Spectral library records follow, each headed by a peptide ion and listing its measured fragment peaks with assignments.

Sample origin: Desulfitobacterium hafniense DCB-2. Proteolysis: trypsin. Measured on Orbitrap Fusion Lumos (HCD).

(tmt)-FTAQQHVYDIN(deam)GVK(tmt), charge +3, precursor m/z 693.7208
pico 101.07 intens. 67 [imm. Q]
pico 110.07 intens. 822 [imm. H]
pico 143.12 intens. 85
pico 175.12 intens. 65
pico 209.14 intens. 82
pico 221.11 intens. 98
pico 230.17 intens. 499 [intact tag]
pico 255.15 intens. 149
pico 266.15 intens. 63
pico 272.17 intens. 113
pico 273.22 intens. 90
pico 297.16 intens. 103
pico 345.20 intens. 444
pico 371.24 intens. 109
pico 376.28 intens. 390 [y1]
pico 377.24 intens. 91 [b1]
pico 449.25 intens. 94
pico 457.76 intens. 243
pico 463.31 intens. 148
pico 467.76 intens. 63
pico 471.76 intens. 278 [b6^2+]
pico 475.35 intens. 62 [y2]
pico 478.29 intens. 164 [b2]
pico 481.75 intens. 92
pico 500.29 intens. 78
pico 513.29 intens. 65
pico 521.29 intens. 70 [b7^2+]
pico 532.37 intens. 524 [y3]
pico 534.35 intens. 191
pico 549.33 intens. 358 [b3]
pico 566.36 intens. 106
pico 568.28 intens. 63
pico 595.35 intens. 118
pico 601.34 intens. 170
pico 613.36 intens. 62
pico 631.82 intens. 172
pico 641.35 intens. 216
pico 647.40 intens. 227 [y4]
pico 647.44 intens. 228
pico 649.39 intens. 112 [a4]
pico 660.34 intens. 83 [b9^2+]
pico 677.39 intens. 623 [b4]
pico 680.34 intens. 61
pico 714.42 intens. 63
pico 740.42 intens. 165
pico 746.51 intens. 125
pico 760.48 intens. 168 [y5]
pico 771.44 intens. 350
pico 777.45 intens. 181 [a5]
pico 805.45 intens. 1000 [b5]
pico 825.44 intens. 182
pico 853.51 intens. 125
pico 874.57 intens. 65
pico 875.51 intens. 152 [y6]
pico 924.54 intens. 85
pico 962.50 intens. 112
pico 1038.58 intens. 279 [y7]
pico 1042.66 intens. 401
pico 1137.65 intens. 73 [y8]
pico 1228.72 intens. 93
pico 1229.72 intens. 111
pico 1231.73 intens. 84
pico 1232.73 intens. 89
pico 1262.62 intens. 112
Assignment confidence: 99%

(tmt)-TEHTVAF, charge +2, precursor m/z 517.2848
pico 110.07 intens. 333 [imm. H]
pico 120.08 intens. 58 [imm. F]
pico 143.12 intens. 28 [internal-VA-CO]
pico 155.12 intens. 12
pico 166.09 intens. 135 [y1]
pico 171.11 intens. 36 [internal-VA]
pico 173.13 intens. 77 [internal-TV-CO]
pico 176.08 intens. 15
pico 176.16 intens. 12
pico 193.11 intens. 27
pico 201.13 intens. 40 [internal-TV]
pico 221.11 intens. 32 [internal-HT-H2O]
pico 230.17 intens. 79 [intact tag]
pico 237.13 intens. 75 [y2]
pico 239.12 intens. 16 [internal-HT]
pico 276.16 intens. 32
pico 277.17 intens. 13
pico 285.17 intens. 274
pico 287.19 intens. 13
pico 290.16 intens. 25
pico 299.17 intens. 811
pico 303.23 intens. 25 [a1]
pico 313.68 intens. 39
pico 317.68 intens. 15
pico 326.69 intens. 512
pico 327.68 intens. 303
pico 331.22 intens. 81 [b1]
pico 331.68 intens. 22
pico 335.69 intens. 187
pico 340.69 intens. 1000 [b4-H2O^2+]
pico 348.25 intens. 13
pico 349.20 intens. 14
pico 349.69 intens. 646 [b4^2+]
pico 363.21 intens. 76
pico 367.22 intens. 13
pico 376.22 intens. 462
pico 376.28 intens. 19
pico 377.21 intens. 34
pico 385.23 intens. 65
pico 390.22 intens. 54 [b5-H2O^2+]
pico 399.23 intens. 38 [b5^2+]
pico 416.24 intens. 24
pico 425.74 intens. 12 [b6-H2O^2+]
pico 432.27 intens. 106 [a2]
pico 433.30 intens. 24
pico 434.74 intens. 31 [b6^2+]
pico 442.25 intens. 23 [b2-H2O]
pico 460.26 intens. 877 [b2]
pico 463.31 intens. 13
pico 477.29 intens. 14
pico 485.80 intens. 46
pico 497.77 intens. 12
pico 569.33 intens. 138 [a3]
pico 597.32 intens. 434 [b3]
pico 615.34 intens. 13
pico 654.35 intens. 116
pico 654.38 intens. 12
pico 670.38 intens. 52 [a4]
pico 679.39 intens. 15
pico 680.36 intens. 110 [b4-H2O]
pico 698.37 intens. 133 [b4]
pico 797.44 intens. 15 [b5]
pico 875.55 intens. 16
pico 878.56 intens. 14
Assignment confidence: 98%

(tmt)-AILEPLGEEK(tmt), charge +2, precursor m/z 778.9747
pico 100.17 intens. 16
pico 100.17 intens. 15
pico 173.15 intens. 39
pico 175.16 intens. 18
pico 176.16 intens. 32
pico 178.25 intens. 38
pico 183.15 intens. 38 [internal-PL-CO]
pico 186.15 intens. 30
pico 188.16 intens. 59
pico 199.18 intens. 17 [internal-IL-CO]
pico 211.15 intens. 28 [internal-PL]
pico 227.18 intens. 19 [internal-IL]
pico 229.17 intens. 17
pico 230.17 intens. 703 [intact tag]
pico 268.17 intens. 21 [internal-PLG]
pico 273.21 intens. 227 [a1]
pico 301.21 intens. 649 [b1]
pico 313.25 intens. 18
pico 331.22 intens. 19
pico 376.28 intens. 250 [y1]
pico 386.30 intens. 200 [a2]
pico 397.21 intens. 33 [internal-EPLG]
pico 413.31 intens. 30
pico 414.29 intens. 633 [b2]
pico 416.31 intens. 27
pico 451.27 intens. 16 [y6^2+]
pico 487.31 intens. 19 [y2-H2O]
pico 499.38 intens. 75 [a3]
pico 505.32 intens. 182 [y2]
pico 526.25 intens. 37 [internal-PLGEE]
pico 527.38 intens. 449 [b3]
pico 544.27 intens. 16
pico 616.36 intens. 20 [y3-H2O]
pico 628.43 intens. 143 [a4]
pico 634.37 intens. 60 [y3]
pico 656.42 intens. 587 [b4]
pico 672.36 intens. 27
pico 691.39 intens. 279 [y4]
pico 717.43 intens. 18
pico 743.40 intens. 55
pico 746.41 intens. 40
pico 753.48 intens. 65 [b5]
pico 769.97 intens. 24 [parent-H2O^2+]
pico 804.47 intens. 95 [y5]
pico 814.46 intens. 17
pico 838.57 intens. 36 [a6]
pico 866.56 intens. 64 [b6]
pico 883.52 intens. 59 [y6-H2O]
pico 901.53 intens. 1000 [y6]
pico 923.58 intens. 35 [b7]
pico 989.54 intens. 17
pico 1012.56 intens. 106 [y7-H2O]
pico 1030.57 intens. 177 [y7]
pico 1052.63 intens. 68 [b8]
pico 1143.65 intens. 210 [y8]
pico 1181.67 intens. 42 [b9]
pico 1199.68 intens. 22
pico 1256.74 intens. 103 [y9]
pico 1327.78 intens. 53
pico 1381.80 intens. 25
pico 1384.81 intens. 22
pico 1398.82 intens. 127
pico 1399.81 intens. 151
pico 1401.82 intens. 97
Assignment confidence: 99%

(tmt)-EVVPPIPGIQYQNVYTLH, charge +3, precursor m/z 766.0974
pico 110.07 intens. 78 [imm. H]
pico 136.08 intens. 41 [imm. Y]
pico 143.12 intens. 20
pico 155.08 intens. 174 [internal-PG]
pico 156.08 intens. 237 [y1]
pico 178.25 intens. 76
pico 178.26 intens. 52
pico 186.13 intens. 21 [internal-NV-CO]
pico 214.12 intens. 17 [internal-NV]
pico 230.17 intens. 31 [intact tag]
pico 240.17 intens. 38
pico 242.15 intens. 27 [internal-IQ]
pico 243.11 intens. 22 [internal-QN]
pico 247.11 intens. 29
pico 251.15 intens. 16 [y2-H2O]
pico 264.14 intens. 19 [internal-QY-CO]
pico 268.17 intens. 55 [internal-IPG]
pico 269.16 intens. 58 [y2]
pico 275.11 intens. 24
pico 280.20 intens. 24
pico 285.19 intens. 30
pico 292.13 intens. 39 [internal-QY]
pico 299.17 intens. 15 [internal-GIQ]
pico 308.20 intens. 41 [internal-PPI]
pico 327.71 intens. 42
pico 331.22 intens. 27 [a1]
pico 342.18 intens. 17 [internal-QNV]
pico 351.21 intens. 16
pico 359.22 intens. 151 [b1]
pico 368.23 intens. 22
pico 370.21 intens. 37 [y3]
pico 396.23 intens. 109 [internal-PGIQ]
pico 403.16 intens. 26
pico 406.18 intens. 16 [internal-YQN]
pico 430.29 intens. 65 [a2]
pico 458.29 intens. 426 [b2]
pico 460.22 intens. 21
pico 505.25 intens. 23 [internal-YQNV]
pico 513.36 intens. 14
pico 517.21 intens. 19
pico 529.36 intens. 74 [a3]
pico 531.30 intens. 13
pico 533.28 intens. 49 [y4]
pico 539.34 intens. 17 [b3-H2O]
pico 556.35 intens. 25
pico 557.35 intens. 1000 [b3]
pico 559.29 intens. 27 [internal-PGIQY]
pico 571.26 intens. 18
pico 588.28 intens. 15
pico 616.28 intens. 41
pico 654.41 intens. 74 [b4]
pico 687.35 intens. 28 [internal-PGIQYQ]
pico 746.39 intens. 21 [y6]
pico 751.46 intens. 14 [b5]
pico 784.37 intens. 19
pico 801.39 intens. 23
pico 836.55 intens. 48 [a6]
pico 864.54 intens. 102 [b6]
pico 874.45 intens. 14 [y7]
pico 900.46 intens. 37
pico 1037.51 intens. 24 [y8]
pico 1147.56 intens. 15 [y9-H2O]
pico 1148.55 intens. 15 [y9-NH3]
pico 1433.73 intens. 17
Assignment confidence: 99%